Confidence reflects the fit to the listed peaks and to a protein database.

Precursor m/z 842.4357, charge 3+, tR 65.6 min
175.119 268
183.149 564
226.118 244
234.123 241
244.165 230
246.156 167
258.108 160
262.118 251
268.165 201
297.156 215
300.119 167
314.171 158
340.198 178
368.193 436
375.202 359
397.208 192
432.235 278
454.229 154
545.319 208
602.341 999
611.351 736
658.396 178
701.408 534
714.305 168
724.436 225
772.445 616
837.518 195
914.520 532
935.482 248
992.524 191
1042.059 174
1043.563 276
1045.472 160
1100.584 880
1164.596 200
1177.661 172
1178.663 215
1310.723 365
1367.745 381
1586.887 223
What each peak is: 175.119: y(1), 246.156: y(2), 258.108: int. EAG, 268.165: int. LGP, 314.171: int. ALE, 397.208: int. PIGE, 432.235: y(3), 545.319: y(4), 602.341: y(5), 701.408: y(6), 714.305: b(9)-H2O, 772.445: y(7), 914.520: y(9), 1043.563: y(10), 1045.472: b(12), 1100.584: y(11), 1310.723: y(13), 1367.745: y(14)
Peptide matches:
#1 SASEAGSAALEALGPIGEAAAVGLWAR (confidence 0.99)
Calculated mass: 2524.2922 Da; Share of listed intensity explained: 53%; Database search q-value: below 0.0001; Protein: Exported protein (VSAL_I0883, B6EHY9); Observed mass: 2524.285 Da; Order taken from the database: S1-A12, P15-I16

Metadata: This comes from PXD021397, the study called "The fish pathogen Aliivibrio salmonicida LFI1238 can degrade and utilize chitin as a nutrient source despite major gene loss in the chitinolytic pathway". The sample was prepared from Aliivibrio salmonicida LFI1238. The sample: strain: LFI1238; medium: minimal medium with 1% beta-chitin as sole carbon source; time: mid-exponential phase. Protease for the digest: trypsin. Run on Q Exactive, fragmented with HCD.